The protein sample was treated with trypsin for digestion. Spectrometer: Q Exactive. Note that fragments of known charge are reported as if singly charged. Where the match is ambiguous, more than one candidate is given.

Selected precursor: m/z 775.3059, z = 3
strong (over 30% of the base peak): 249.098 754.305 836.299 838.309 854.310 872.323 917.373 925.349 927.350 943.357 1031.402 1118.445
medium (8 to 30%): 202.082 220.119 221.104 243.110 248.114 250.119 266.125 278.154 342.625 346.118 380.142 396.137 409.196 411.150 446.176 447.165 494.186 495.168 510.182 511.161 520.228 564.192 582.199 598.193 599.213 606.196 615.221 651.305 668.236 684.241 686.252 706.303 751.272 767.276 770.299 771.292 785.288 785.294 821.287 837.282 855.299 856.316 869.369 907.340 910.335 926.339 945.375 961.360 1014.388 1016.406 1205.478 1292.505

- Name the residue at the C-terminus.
  Lysine (K).

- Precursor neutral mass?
  It comes to 2322.896 Da, via (m/z − 1.00728) × 3.

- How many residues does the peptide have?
  Number of residues: 21.

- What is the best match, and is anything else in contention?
  QHM[+15.9949]DSSTSAASSSNYCNQMMK
Reliability: 99%

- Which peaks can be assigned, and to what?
  202.082 internal-SN; 243.110 internal-NQ; 248.114 b2-18; 249.098 b2-17; 266.125 b2; 278.154 y2; 342.625 b6-18(2+); 346.118 internal-CNQ; 396.137 b3-17; 409.196 y3; 495.168 internal-NYCN; 510.182 b4-18; 511.161 b4-17; 520.228 y4-17; 598.193 b5-17; 615.221 b5; 651.305 y5; 684.241 b6-18; 754.305 y6; 785.288 b7-18; 872.323 b8-18; 917.373 y7; 943.357 b9-18; 961.360 b9; 1014.388 b10-18; 1031.402 y8; 1118.445 y9; 1205.478 y10; 1292.505 y11

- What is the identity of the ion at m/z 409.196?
  m/z 409.196: y3, the last 3 residues (MMK), charge 1+.

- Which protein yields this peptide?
  Ribonuclease pancreatic (RNASE1, P61823, Bos taurus), residues 37 to 57.

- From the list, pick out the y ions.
  y2, y3, y5, y6, y7, y8, y9, y10 and y11.